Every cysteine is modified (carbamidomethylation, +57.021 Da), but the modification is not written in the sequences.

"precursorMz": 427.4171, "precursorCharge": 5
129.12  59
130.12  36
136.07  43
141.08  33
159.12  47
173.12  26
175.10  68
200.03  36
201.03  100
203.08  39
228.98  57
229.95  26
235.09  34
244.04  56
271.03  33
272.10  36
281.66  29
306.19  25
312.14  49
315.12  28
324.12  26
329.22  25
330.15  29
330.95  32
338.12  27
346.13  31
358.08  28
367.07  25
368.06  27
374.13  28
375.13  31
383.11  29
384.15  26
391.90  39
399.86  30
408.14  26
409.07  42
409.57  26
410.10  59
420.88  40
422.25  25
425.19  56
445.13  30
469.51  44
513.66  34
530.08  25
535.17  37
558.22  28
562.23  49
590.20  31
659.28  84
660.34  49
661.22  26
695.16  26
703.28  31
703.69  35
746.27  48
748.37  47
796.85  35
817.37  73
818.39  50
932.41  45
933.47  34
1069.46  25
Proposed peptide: AGADIISVHAEHN(+0.98)ASPHLHR - 0.95
Formula: C91H141N31O29; Calculated mass: 2132.0511 Da; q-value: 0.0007; Protein: Ribulose-phosphate 3-epimerase (rpe, Q111M3); Residues: 88-107; Taxon: Trichodesmium erythraeum; Residues whose order the peaks leave open: A1-G2, S7-V8, H9-E11
Peak identities: 175.10 -> y1 | 312.14 -> y2 | 425.19 -> y3 | 562.23 -> y4 | 281.66 -> y4²⁺ | 659.28 -> y5 | 330.15 -> y5²⁺ | 746.27 -> y6 | 374.13 -> y6²⁺ | 817.37 -> y7 | 932.41 -> y8 | 1069.46 -> y9 | 703.69 -> y12²⁺ | 469.51 -> y12³⁺ | 796.85 -> y14²⁺ | 129.12 -> b2 | 200.03 -> b3 | 315.12 -> b4 | 408.14 -> y3-NH3 | 410.10 -> b5-H2O | 933.47 -> y8 iso1

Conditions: The material is from Trichodesmium erythraeum IMS101. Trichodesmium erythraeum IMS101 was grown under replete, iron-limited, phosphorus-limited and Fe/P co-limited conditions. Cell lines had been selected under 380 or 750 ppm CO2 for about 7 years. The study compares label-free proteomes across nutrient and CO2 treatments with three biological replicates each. Digestion protease: trypsin. The instrument in this experiment was Orbitrap Fusion. Fragments were measured at unit resolution, so match them within 0.5 m/z.